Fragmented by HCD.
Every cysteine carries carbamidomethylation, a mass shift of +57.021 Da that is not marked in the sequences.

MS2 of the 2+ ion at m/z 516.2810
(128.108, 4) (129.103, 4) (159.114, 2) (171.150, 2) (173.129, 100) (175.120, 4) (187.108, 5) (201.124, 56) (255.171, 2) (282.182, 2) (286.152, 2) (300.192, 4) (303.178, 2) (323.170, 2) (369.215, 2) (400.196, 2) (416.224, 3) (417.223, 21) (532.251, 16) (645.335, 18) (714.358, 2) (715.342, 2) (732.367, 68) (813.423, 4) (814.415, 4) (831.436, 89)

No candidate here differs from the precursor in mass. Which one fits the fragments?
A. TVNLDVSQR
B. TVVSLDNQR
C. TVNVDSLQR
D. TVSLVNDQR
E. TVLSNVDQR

B. The counts of b and y ions that match are 5 for A, 11 for B, 5 for C, 6 for D and 5 for E.

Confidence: 0.99
Peak annotations:
175.12  y1+
303.18  y2+
417.22  y3+
532.25  y4+
645.34  y5+
323.17  y5++
732.37  y6+
831.44  y7+
416.22  y7++
201.12  b2+
300.19  b3+
286.15  y2-NH3+
400.20  y3-NH3+
714.36  y6-H2O+
715.34  y6-NH3+
813.42  y7-H2O+
814.42  y7-NH3+
282.18  b3-H2O+
369.22  b4-H2O+
173.13  a2+
159.11  int. VS-CO
187.11  int. VS